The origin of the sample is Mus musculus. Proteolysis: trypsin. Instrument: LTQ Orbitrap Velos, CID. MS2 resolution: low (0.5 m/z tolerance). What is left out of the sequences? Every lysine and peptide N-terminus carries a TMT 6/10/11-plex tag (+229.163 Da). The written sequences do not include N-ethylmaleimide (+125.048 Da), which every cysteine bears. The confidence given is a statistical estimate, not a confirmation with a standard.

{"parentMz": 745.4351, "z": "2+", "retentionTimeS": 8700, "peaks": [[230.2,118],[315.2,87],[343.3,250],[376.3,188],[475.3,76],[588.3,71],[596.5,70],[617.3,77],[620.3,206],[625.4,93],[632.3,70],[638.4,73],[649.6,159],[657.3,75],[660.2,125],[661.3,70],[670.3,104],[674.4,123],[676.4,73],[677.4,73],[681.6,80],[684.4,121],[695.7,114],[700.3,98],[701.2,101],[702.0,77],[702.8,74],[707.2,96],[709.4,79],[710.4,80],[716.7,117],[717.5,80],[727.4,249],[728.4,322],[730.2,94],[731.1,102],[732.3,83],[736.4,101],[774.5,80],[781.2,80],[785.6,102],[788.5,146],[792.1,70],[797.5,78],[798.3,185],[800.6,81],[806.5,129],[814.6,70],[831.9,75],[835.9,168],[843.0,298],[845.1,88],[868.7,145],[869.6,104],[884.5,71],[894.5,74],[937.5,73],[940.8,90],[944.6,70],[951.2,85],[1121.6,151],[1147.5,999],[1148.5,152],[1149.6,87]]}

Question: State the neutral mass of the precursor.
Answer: That works out to 1488.856 Da: (m/z − 1.00728) × 2.

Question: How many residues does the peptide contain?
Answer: 10 amino acid residues.

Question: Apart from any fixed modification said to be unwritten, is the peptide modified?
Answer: None.

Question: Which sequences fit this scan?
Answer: LPLMIFANWR
Match confidence: 99%

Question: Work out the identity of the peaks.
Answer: 315.2 [a_1], 343.3 [b_1], 475.3 [y_3], 676.4 [y_5-NH3], 684.4 [b_4], 736.4 [precursor-H2O^2+], 797.5 [b_5], 806.5 [y_6], 937.5 [y_7], 944.6 [b_6], 1147.5 [y_9], 1148.5 [y_9 iso1]